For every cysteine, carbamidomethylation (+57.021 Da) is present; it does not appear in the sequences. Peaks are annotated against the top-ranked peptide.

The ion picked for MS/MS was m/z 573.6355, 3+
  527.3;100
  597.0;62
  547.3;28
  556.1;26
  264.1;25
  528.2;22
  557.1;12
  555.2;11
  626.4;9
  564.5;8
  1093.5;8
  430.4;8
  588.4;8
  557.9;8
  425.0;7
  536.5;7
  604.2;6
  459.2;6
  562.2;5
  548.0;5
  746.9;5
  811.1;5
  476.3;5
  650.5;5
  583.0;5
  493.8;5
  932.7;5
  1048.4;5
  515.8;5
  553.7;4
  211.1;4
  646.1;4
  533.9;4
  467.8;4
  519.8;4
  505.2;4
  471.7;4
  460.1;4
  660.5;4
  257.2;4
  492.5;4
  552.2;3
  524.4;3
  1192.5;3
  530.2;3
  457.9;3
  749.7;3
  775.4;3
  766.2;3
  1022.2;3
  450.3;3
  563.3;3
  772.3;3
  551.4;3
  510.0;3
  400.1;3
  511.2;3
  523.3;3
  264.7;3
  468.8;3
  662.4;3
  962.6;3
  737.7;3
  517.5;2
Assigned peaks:
430.4  y4
527.3  y5 +P
264.1  y5(2+)
626.4  y6 +V
515.8  y10(2+)
1093.5  b10
547.3  b10(2+)
1192.5  b11 +V
597.0  b11(2+)
524.4  b5-18
528.2  y5 M+1
Assignment: KGIENFEFGAVPPGTR
Confidence in the match: good, 90%
Chemical formula: C78H119N21O23 | Error: +3.4 ppm | Share of listed intensity explained: 51% | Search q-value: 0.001 | Protein: methionine--tRNA ligase (Tb10.70.6470, Q38C91) | Location: 736-751 | Organism: Trypanosoma brucei

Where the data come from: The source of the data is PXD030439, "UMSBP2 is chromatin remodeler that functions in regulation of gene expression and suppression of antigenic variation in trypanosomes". The biological material was derived from Trypanosoma brucei. Sample details: material: cell lysate; treatment: affinity pull-down with TbUMSBP2 bait; extract: high-salt eluate, SDS-PAGE gel band, tryptic digest. The protease here was trypsin. Recorded with CID fragmentation (instrument: LTQ Orbitrap). Expect fragment mass errors of up to 0.5 m/z.